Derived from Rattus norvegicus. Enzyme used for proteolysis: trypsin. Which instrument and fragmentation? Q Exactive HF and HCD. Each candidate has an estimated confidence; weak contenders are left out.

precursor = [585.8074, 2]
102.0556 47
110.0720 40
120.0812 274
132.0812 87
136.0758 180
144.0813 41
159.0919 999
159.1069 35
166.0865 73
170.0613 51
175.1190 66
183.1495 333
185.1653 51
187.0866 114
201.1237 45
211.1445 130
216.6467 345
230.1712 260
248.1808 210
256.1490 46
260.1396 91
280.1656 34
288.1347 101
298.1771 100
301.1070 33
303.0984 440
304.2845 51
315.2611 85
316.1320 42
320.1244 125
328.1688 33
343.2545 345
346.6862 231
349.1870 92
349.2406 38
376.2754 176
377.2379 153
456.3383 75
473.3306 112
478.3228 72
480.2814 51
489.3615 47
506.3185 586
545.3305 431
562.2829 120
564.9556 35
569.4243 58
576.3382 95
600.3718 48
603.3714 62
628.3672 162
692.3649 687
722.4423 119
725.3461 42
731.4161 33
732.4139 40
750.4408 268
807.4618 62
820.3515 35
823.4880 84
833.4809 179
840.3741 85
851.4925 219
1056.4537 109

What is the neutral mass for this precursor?
1169.600 Da = 2 × (m/z − 1.00728).

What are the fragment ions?
- 320.12: y2 +WD
- 343.25: b1 +(+229.16)-L
- 506.32: b2 +Y
- 603.37: b3 +P
- 750.44: b4 +F
- 851.49: b5 +T
- 833.48: b5-H2O
- 315.26: a1
- 478.32: a2
- 722.44: a4
- 823.49: a5
- 120.08: F immonium
- 136.08: Y immonium
- 159.09: W immonium
- 230.17: intact tag

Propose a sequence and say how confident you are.
(+229.16)-LYPFTWD
Estimated probability: 95%
Next best: none in contention

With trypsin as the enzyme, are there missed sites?
None were missed.